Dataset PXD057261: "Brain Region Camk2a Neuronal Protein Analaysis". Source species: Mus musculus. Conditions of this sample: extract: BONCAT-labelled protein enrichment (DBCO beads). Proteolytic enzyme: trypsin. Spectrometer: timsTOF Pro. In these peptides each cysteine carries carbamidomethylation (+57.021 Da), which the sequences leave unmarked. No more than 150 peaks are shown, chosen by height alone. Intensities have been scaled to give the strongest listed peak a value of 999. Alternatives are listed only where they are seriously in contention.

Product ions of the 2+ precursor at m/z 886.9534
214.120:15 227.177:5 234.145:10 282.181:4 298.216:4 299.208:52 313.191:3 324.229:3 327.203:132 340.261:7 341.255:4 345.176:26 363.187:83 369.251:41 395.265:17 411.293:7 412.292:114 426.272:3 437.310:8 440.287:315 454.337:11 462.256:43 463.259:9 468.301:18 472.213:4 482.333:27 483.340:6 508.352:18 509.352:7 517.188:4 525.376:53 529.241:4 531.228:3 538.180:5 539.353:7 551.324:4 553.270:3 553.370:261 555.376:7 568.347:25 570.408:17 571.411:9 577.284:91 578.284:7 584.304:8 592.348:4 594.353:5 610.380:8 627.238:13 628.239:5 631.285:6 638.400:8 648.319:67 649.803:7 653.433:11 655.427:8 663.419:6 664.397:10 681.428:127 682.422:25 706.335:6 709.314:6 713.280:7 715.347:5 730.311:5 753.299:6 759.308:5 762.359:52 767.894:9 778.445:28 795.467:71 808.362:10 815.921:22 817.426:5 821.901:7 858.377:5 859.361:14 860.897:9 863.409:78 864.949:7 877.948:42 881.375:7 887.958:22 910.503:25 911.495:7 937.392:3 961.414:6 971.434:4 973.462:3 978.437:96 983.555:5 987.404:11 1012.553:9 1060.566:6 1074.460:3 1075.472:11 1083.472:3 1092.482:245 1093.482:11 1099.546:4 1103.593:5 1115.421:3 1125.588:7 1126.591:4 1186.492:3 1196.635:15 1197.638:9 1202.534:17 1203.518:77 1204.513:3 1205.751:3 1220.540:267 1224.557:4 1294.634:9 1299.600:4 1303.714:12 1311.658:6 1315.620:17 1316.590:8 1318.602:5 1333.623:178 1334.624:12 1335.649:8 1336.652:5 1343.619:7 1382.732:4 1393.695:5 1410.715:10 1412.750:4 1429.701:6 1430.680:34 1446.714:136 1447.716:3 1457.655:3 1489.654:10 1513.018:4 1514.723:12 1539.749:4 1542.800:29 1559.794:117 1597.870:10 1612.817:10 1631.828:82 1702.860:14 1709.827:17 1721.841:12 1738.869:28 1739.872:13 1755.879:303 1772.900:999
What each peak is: {"214.120": "b3", "227.177": "int. LL", "234.145": "y2", "299.208": "a4", "327.203": "b4", "340.261": "int. LLL", "345.176": "y3-H2O", "363.187": "y3", "369.251": "int. AALL", "412.292": "a5", "440.287": "b5", "462.256": "y4", "463.259": "y4 M+1", "525.376": "a6", "553.370": "b6", "577.284": "y5", "578.284": "y5 M+1", "631.285": "y6-NH3", "648.319": "y6", "653.433": "a7", "663.419": "b7-H2O", "664.397": "b7-NH3", "681.428": "b7", "715.347": "y13-NH3^2", "762.359": "y7", "778.445": "b8-NH3", "795.467": "b8", "815.921": "y15^2", "863.409": "y8", "877.948": "precursor-H2O^2", "910.503": "b9", "961.414": "y9-NH3", "978.437": "y9", "1074.460": "y10-H2O", "1092.482": "y10", "1093.482": "y10 M+1", "1125.588": "b11", "1126.591": "b11 M+1", "1196.635": "b12", "1197.638": "b12 M+1", "1202.534": "y11-H2O", "1203.518": "y11-NH3", "1204.513": "y11-NH3 M+1", "1220.540": "y11", "1294.634": "b13-NH3", "1311.658": "b13", "1315.620": "y12-H2O", "1316.590": "y12-NH3", "1333.623": "y12", "1334.624": "y12 M+1", "1382.732": "a14", "1393.695": "b14-NH3", "1410.715": "b14", "1446.714": "y13", "1447.716": "y13 M+1", "1539.749": "b15", "1559.794": "y14", "1612.817": "y15-H2O", "1772.900": "precursor"}
Peptide matches:
1. AAALLLQNDTNADVESK - very high
Modified residues: none; Elemental formula: C74H125N21O29; Calculated monoisotopic mass: 1771.8952 Da; Precursor error: -1.7 ppm; Matched intensity: 78%; Cleavages seen: 14 of 16; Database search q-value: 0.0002; Measured neutral mass: 1771.892 Da; Stretches of unproven order: S16-K17